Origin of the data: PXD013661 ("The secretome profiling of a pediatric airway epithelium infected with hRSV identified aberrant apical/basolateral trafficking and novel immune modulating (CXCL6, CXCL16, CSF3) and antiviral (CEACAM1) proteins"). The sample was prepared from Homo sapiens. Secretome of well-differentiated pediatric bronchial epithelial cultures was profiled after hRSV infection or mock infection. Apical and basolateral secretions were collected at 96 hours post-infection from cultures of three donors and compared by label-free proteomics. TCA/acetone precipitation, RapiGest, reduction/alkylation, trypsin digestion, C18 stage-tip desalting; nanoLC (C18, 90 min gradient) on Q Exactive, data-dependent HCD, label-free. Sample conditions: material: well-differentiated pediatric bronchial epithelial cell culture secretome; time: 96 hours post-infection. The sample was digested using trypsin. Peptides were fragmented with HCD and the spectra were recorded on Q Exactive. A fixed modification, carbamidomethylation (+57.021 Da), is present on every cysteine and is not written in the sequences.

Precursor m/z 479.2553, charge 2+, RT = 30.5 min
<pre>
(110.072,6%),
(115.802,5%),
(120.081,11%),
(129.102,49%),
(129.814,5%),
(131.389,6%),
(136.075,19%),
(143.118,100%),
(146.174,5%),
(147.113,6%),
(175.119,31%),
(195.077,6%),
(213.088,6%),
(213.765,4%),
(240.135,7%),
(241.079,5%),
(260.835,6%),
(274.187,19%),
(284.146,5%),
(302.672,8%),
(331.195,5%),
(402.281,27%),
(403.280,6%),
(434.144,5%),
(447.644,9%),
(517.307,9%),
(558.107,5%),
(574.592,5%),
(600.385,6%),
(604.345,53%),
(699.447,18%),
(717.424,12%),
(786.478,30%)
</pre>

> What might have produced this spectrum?
[Gln->pyro-Glu]-QELSDKVR [confident, 99%]

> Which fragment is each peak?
{"175.12": "y1", "213.09": "a2", "241.08": "b2", "274.19": "y2", "302.67": "y5(2+)", "402.28": "y3", "517.31": "y4", "604.35": "y5", "717.42": "y6"}